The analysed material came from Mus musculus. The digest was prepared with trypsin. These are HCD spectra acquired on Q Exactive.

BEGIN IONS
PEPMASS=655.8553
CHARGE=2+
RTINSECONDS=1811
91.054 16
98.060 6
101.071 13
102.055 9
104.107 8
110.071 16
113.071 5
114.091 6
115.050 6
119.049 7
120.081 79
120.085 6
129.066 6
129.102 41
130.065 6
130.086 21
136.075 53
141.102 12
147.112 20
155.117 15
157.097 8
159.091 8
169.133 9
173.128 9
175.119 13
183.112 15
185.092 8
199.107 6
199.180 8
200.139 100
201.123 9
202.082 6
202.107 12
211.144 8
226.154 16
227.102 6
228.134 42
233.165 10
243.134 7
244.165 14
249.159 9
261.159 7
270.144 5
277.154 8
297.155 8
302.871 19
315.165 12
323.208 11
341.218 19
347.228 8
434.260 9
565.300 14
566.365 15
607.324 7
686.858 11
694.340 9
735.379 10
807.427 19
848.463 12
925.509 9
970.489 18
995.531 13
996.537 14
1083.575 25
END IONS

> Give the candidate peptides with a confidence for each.
NILYLQ[Deamidated]MSSLK [secure]

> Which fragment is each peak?
200.14 a2, 136.08 imm Y, 228.13 b2, 129.10 y1-H2O, 1083.58 y9, 130.09 y1-NH3, 147.11 y1, 341.22 b3, 807.43 y7, 970.49 y8, 565.30 y5, 323.21 b3-H2O, 434.26 y4, 694.34 y6, 347.23 y3

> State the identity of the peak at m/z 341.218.
mz=341.218; ion=b3; description=the first 3 residues (NIL), charge 1+

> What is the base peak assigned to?
Peak m/z 200.139 -> a2: the first 2 residues (NI), charge 1+, minus CO.

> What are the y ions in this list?
y1, y3, y4, y5, y6, y7, y8 and y9.

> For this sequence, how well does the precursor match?
From the calculated m/z, 655.8549, an error of +0.7 ppm follows.